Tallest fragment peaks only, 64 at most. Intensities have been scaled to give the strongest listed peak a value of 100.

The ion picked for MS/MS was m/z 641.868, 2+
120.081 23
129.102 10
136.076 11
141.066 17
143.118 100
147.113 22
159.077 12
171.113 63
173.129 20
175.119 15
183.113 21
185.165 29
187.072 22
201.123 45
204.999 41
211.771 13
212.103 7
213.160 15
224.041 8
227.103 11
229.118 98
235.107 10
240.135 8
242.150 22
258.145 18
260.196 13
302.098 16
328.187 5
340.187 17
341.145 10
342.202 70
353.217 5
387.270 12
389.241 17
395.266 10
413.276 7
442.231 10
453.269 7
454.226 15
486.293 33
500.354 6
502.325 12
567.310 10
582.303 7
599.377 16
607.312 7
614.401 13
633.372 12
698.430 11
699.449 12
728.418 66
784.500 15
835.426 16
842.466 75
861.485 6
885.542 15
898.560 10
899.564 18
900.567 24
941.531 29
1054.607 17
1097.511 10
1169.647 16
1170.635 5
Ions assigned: 129.102 [y1-H2O]; 147.113 [y1]; 201.123 [a2]; 229.118 [b2]; 258.145 [y2-H2O]; 328.187 [int. DLV]; 340.187 [int. PEI]; 341.145 [int. NPE]; 342.202 [b3]; 389.241 [y3]; 442.231 [int. DLVN]; 453.269 [int. PEIL]; 502.325 [y4]; 728.418 [y6]; 842.466 [y7]; 941.531 [y8]; 1054.607 [y9]; 1169.647 [y10]
Candidate peptides: {"IDLVNPEILEK": 0.99}
Modified residues: none
Molecular formula: C58H99N13O19
Theoretical neutral mass: 1281.7180 Da
Backbone bonds with an ion: 8 of 10
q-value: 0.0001
Protein: Peptide deformylase 1 (defA, P94462)
Protein's organism: Bacillus subtilis
Neutral mass: 1281.721 Da

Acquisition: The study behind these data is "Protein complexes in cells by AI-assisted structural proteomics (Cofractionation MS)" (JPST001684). Organism of origin: Bacillus subtilis subsp. subtilis str. 168. Experimental condition: strain: 168. Proteins were cut into peptides with trypsin. MS used: Q Exactive.